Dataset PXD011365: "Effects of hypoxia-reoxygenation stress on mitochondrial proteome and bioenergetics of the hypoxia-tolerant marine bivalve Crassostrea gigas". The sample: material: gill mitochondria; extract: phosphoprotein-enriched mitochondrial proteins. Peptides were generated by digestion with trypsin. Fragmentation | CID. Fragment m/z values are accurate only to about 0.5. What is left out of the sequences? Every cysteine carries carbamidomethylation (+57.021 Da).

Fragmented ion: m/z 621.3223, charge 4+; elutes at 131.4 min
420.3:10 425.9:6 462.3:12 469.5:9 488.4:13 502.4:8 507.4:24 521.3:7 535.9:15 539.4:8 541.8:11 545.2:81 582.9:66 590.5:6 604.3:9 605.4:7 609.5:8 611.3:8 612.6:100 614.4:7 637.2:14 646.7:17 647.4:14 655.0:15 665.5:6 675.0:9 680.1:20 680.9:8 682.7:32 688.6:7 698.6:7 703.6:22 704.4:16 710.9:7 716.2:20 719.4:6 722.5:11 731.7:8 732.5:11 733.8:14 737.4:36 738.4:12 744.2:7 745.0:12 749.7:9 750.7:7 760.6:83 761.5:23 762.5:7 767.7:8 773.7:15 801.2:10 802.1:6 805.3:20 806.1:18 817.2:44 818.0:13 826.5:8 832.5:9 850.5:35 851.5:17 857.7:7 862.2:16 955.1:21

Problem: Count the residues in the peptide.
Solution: The peptide is 23 residues long.

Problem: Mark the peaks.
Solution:
m/z 420.3: y4
m/z 521.3: y5 +T
m/z 737.4: y7 +DT
m/z 850.5: y8 +I
m/z 539.4: y11²⁺ +GGI
m/z 541.8: b9²⁺
m/z 590.5: b10²⁺ +P
m/z 703.6: b12²⁺ +II
m/z 760.6: b14²⁺ +GG
m/z 817.2: b15²⁺ +I
m/z 545.2: b15³⁺
m/z 582.9: b16³⁺ +I
m/z 604.3: y6-H2O
m/z 719.4: y7-H2O
m/z 832.5: y8-H2O
m/z 738.4: y7 M+1
m/z 851.5: y8 M+1

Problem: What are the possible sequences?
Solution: HYFHPDDGIPIIGGIIDTTTTAK (high)

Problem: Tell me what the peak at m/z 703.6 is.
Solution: At m/z 703.6 the ion is b12²⁺, which denotes the first 12 residues (HYFHPDDGIPII), charge 2+.

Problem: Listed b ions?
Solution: b9, b10, b12, b14, b15 and b16.